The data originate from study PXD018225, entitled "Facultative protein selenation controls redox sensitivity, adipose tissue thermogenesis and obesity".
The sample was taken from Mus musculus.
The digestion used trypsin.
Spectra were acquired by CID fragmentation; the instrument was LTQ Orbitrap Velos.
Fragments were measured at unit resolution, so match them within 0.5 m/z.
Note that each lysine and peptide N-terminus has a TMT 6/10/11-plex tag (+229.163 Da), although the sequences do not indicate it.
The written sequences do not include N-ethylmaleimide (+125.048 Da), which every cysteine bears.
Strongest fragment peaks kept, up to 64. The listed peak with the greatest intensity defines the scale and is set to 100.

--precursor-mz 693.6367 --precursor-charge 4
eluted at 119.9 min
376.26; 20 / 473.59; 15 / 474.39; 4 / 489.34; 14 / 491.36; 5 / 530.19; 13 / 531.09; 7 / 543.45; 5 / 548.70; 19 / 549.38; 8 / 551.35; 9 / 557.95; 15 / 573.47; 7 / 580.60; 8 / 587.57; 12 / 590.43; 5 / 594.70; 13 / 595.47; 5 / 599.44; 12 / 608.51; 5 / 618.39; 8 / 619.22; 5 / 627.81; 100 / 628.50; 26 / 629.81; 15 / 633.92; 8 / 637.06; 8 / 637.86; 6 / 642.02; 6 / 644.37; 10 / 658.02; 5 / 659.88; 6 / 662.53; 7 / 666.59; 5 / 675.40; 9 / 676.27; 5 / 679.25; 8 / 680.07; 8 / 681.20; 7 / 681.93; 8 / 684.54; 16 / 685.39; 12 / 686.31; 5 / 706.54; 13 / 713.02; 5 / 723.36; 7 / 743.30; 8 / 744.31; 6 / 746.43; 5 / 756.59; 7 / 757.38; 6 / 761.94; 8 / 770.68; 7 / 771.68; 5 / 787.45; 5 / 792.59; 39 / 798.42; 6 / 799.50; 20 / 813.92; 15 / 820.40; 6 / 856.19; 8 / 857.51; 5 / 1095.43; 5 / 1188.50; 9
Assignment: EAQQLFLEPEVLDPESVELK
Estimated confidence: 99%
Chemical formula: C120[13C]8H205N25[15N]2O40
Precursor error: +4.7 ppm
Intensity explained: 23%
Bond coverage: 7 of 19
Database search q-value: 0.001
Source protein: Flap endonuclease 1 (Fen1, Q8C5X6)
Measured neutral mass: 2770.518 Da
Stretches of unproven order: E1-L5, F6-E8, P9-V11, D13-V17
Peak identities: 376.26 y1, 489.34 y2, 530.19 a3 or b7++, 618.39 y3, 629.81 y9++, 787.45 y5-NH3, 792.59 y12++, 799.50 b5, 813.92 b12++, 1188.50 b8